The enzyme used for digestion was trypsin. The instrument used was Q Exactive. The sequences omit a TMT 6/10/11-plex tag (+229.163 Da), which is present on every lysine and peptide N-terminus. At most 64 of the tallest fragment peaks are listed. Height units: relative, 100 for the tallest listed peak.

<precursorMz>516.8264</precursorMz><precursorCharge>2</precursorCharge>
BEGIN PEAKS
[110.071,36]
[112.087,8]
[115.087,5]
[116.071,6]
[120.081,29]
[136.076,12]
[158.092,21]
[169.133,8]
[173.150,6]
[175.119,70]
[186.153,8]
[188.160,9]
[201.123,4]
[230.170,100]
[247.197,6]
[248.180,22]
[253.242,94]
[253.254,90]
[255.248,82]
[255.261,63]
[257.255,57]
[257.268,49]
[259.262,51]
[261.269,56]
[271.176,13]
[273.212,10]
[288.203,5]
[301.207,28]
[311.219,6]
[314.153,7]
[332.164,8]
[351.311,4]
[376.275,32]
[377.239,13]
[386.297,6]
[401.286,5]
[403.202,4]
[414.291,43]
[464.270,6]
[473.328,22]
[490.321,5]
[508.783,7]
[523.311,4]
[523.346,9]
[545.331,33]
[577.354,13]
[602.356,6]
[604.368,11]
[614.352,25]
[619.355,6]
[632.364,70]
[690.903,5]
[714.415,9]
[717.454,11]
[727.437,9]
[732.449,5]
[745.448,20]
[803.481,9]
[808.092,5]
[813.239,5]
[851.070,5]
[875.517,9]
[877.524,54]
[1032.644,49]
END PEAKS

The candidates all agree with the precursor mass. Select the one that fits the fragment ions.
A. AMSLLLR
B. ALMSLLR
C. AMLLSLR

B, i.e. ALMSLLR. Tally of matched b and y ions: 7 for A, 10 for B and 6 for C.

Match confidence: 0.98
Peak labels: imm R-NH3 112.087; y1-NH3+ 158.092; y1+ 175.119; cleaved tag 230.170; y2-NH3+ 271.176; a1+ 273.212; y2+ 288.203; b1+ 301.207; int LMS-H2O 314.153; int LMS 332.164; a2+ 386.297; y3+ 401.286; b2+ 414.291; b3+ 545.331; a4+ 604.368; b4-H2O+ 614.352; y5+ 619.355; b4+ 632.364; a5+ 717.454; b5-H2O+ 727.437; y6+ 732.449; b5+ 745.448; parent+ 1032.644